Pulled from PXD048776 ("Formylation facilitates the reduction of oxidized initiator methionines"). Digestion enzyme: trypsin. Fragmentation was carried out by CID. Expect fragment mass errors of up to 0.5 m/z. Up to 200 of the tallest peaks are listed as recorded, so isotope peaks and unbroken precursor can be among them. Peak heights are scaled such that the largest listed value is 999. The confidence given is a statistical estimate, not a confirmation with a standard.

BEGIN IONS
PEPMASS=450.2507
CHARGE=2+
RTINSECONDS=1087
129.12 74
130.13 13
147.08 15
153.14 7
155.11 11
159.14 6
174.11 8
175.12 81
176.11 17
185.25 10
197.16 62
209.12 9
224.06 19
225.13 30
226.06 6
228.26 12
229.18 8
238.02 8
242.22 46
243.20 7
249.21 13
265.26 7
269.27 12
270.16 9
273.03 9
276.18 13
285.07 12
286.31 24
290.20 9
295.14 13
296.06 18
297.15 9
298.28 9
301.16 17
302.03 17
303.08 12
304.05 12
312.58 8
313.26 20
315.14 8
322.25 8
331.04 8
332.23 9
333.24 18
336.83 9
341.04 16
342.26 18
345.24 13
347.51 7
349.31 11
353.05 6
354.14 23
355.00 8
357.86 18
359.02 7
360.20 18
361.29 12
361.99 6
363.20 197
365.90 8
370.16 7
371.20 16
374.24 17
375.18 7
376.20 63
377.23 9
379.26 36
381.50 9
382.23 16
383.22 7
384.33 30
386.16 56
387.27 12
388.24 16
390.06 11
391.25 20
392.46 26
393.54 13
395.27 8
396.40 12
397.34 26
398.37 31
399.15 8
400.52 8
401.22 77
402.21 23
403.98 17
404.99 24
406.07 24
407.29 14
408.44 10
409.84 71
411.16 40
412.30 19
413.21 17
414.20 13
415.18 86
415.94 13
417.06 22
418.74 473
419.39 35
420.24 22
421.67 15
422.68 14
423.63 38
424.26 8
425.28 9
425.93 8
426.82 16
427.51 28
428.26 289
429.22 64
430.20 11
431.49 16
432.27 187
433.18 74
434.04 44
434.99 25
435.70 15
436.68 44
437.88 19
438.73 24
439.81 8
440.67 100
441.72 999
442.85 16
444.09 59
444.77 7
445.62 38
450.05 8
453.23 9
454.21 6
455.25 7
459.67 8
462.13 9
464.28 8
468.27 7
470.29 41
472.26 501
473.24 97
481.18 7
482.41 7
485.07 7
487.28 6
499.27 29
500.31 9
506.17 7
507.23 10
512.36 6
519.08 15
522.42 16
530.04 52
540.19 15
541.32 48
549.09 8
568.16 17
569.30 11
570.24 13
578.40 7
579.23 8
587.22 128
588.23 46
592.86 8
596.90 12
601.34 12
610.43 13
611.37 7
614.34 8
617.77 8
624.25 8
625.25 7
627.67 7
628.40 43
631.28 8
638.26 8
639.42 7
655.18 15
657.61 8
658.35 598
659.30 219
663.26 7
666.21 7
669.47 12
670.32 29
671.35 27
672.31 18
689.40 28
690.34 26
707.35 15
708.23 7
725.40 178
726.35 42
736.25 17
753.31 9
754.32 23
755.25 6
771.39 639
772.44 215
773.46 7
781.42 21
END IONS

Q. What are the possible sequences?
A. KLADAPER
Confidence: 99%
Lower-ranked matches: none close

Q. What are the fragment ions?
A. 175.12 y(1), 225.13 b(2)-17, 242.22 b(2), 313.26 b(3), 363.20 b(7)^2, 401.22 y(3), 402.21 y(3) isotope, 411.16 b(4)-17, 428.26 b(4), 429.22 b(4) isotope, 441.72 p-18^2, 472.26 y(4), 473.24 y(4) isotope, 499.27 b(5), 500.31 b(5) isotope, 587.22 y(5), 588.23 y(5) isotope, 658.35 y(6), 659.30 y(6) isotope, 725.40 b(7), 726.35 b(7) isotope, 771.39 y(7), 772.44 y(7) isotope

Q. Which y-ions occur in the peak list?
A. y1, y3, y4, y5, y6 and y7.

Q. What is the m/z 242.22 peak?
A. m/z 242.22: b(2), the first 2 residues (KL), charge 1+.

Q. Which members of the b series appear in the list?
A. b2, b3, b4, b5 and b7.